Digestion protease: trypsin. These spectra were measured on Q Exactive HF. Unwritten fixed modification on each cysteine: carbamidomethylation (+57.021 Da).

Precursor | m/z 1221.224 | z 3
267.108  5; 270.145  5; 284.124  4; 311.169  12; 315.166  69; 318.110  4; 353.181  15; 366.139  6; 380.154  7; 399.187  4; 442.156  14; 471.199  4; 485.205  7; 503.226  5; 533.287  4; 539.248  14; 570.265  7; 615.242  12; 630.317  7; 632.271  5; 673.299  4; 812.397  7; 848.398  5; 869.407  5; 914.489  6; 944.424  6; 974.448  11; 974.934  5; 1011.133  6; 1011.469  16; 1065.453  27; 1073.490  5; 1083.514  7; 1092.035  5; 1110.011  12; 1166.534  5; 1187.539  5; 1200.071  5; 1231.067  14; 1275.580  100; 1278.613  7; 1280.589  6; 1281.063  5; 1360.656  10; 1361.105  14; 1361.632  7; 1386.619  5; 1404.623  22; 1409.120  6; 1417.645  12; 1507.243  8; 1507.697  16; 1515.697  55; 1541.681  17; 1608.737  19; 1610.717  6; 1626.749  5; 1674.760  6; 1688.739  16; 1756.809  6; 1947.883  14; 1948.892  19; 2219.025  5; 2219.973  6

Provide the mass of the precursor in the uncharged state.
3660.650 Da, which is the difference m/z − 1.00728 multiplied by 3.

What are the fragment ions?
y4 (533.29); y7 +GEQ[Deamidated] (848.40); y9 +GC (1065.45); y11 +PI (1275.58); y12 +E (1404.62); y13 +H (1541.68); y14 +F (1688.74); y16 +KM (1947.88); y16^2 (974.45); y19 +GVD (2219.03); y19^2 (1110.01); y21^2 +LE (1231.07); y22^2 +V (1280.59); y24^2 +NC (1417.65); y26^2 +PV (1515.70); y28^2 +GE (1608.74); b3 +SNL (315.17); b5 +MG (503.23); b6 +E (632.27); y12-18 (1386.62); y24-17^2 (1409.12); b6-17 (615.24); internal HE (267.11); internal GEP (284.12); internal PVN (311.17); internal MGE (318.11); internal PVNC (471.20); y16 iso1 (1948.89)

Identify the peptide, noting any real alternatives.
{"SNLMGEPVNCVLEGVDKMFHEPIGCGEQ[Deamidated]NMLR": 0.85, "SNLMGEPVNCVLEGVDKMFHEPIGCGEQN[Deamidated]MLR": 0.10}

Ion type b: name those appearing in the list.
b3, b5 and b6.